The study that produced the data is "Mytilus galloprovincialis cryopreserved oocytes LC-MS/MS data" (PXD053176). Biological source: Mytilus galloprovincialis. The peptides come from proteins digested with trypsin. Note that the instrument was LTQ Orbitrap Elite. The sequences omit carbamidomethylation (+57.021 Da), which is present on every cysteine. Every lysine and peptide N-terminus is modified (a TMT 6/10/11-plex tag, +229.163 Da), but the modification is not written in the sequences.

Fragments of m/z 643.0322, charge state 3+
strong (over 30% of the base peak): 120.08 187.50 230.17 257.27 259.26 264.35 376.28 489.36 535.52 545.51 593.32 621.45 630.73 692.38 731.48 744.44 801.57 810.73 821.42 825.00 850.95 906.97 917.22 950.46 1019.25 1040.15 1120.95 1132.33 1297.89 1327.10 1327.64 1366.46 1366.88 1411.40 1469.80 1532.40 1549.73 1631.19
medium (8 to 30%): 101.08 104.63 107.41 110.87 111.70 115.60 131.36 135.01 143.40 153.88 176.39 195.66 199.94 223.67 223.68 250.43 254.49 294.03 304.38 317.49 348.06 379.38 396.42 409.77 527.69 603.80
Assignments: 376.28 [y1 +K], 489.36 [y2 +I], 731.48 [y4 +EL], 593.32 [b3 +TDF], 692.38 [b4 +V], 821.42 [b5 +E], 950.46 [b6 +E], 120.08 [F immonium], 230.17 [tag ion]
Plausible peptides:
1) TDFVEEVFELIK (0.99)
Chemical formula: C85[13C]8H145N15[15N]2O26
Mass error: -0.4 ppm
Intensity explained: 24%
Cleavages seen: 7 of 11
Protein: HMG box domain-containing protein (MGAL_10B092212A, A0A8B6GU25)
Location: 144-155
Organism: Mytilus galloprovincialis
Order taken from the database: T1-F3, V7-F8, E9-L10